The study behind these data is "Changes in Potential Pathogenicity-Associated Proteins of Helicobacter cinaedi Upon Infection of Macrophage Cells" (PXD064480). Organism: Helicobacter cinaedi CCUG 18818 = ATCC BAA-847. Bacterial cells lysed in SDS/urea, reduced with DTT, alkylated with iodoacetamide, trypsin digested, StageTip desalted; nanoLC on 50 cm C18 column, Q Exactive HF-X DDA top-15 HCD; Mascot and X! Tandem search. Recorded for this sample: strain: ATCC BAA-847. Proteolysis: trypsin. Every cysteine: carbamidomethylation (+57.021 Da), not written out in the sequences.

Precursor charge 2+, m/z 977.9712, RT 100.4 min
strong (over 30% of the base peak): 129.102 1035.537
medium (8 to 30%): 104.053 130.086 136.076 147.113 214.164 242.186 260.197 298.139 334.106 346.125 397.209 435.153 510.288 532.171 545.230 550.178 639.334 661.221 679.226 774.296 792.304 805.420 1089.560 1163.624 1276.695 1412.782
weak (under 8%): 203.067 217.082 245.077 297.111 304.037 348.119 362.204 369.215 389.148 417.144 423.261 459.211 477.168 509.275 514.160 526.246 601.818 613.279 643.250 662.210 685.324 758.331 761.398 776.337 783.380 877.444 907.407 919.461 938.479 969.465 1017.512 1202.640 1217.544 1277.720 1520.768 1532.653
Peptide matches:
1. SDMTDELKPEAVESYLK, probability 99%
Chemical formula: C84H135N19O32S; Calculated mass: 1953.9241 Da; Backbone bonds with an ion: 14 of 16; Stretches of unproven order: S1-D2, E10-A11
Assignments: 104.053 Imm-M, 129.102 y(1)-H2O, 130.086 y(1)-NH3, 136.076 Imm-Y, 147.113 y(1), 203.067 b(2), 217.082 internal TD, 242.186 y(2)-H2O, 245.077 internal DE, 260.197 y(2), 298.139 internal PEA, 334.106 b(3), 346.125 internal TDE, 348.119 internal DMT, 397.209 internal PEAV, 417.144 b(4)-H2O, 423.261 y(3), 435.153 b(4), 459.211 internal TDEL, 509.275 y(9)-H2O²⁺, 510.288 y(4), 526.246 internal PEAVE, 532.171 b(5)-H2O, 550.178 b(5), 613.279 internal PEAVES, 639.334 y(5), 661.221 b(6)-H2O, 679.226 b(6), 758.331 b(14)-NH3²⁺, 774.296 b(7)-H2O, 792.304 b(7), 938.479 y(8), 969.465 prec-NH3²⁺, 1017.512 y(9)-H2O, 1035.537 y(9), 1163.624 y(10), 1217.544 b(11), 1276.695 y(11), 1520.768 y(13), 1532.653 b(14)